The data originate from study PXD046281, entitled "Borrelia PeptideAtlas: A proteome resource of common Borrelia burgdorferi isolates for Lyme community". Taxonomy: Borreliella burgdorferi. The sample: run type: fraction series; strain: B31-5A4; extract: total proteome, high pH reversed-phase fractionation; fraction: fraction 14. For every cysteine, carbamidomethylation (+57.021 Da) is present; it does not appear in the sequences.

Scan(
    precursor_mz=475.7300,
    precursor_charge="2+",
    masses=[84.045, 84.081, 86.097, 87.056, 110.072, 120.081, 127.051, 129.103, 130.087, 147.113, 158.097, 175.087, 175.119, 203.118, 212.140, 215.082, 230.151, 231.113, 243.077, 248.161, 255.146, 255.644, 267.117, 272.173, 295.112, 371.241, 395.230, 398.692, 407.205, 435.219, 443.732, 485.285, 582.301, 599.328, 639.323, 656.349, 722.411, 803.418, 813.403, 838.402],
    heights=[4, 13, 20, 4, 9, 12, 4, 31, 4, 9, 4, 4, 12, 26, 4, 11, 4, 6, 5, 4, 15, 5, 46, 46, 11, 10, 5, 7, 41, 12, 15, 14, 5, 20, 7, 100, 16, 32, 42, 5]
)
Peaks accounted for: 175.119 = y1, 272.173 = y2, 371.241 = y3, 485.285 = y4, 599.328 = y5, 656.349 = y6, 803.418 = y7, 295.112 = b2, 255.146 = y2-NH3, 582.301 = y5-NH3, 639.323 = y6-NH3, 231.113 = b2-CH4SO, 267.117 = a2, 443.732 = prec-CH4SO^2+, 87.056 = imm(N), 120.081 = imm(F)
Candidates:
  M[Oxidation]FGNNVPR (confidence 99%)
PTMs: oxidation on M1 | Formula: C40H63N13O12S | Calculated monoisotopic mass: 949.4440 Da | Bond coverage: 7 of 7 | Observed mass: 949.445 Da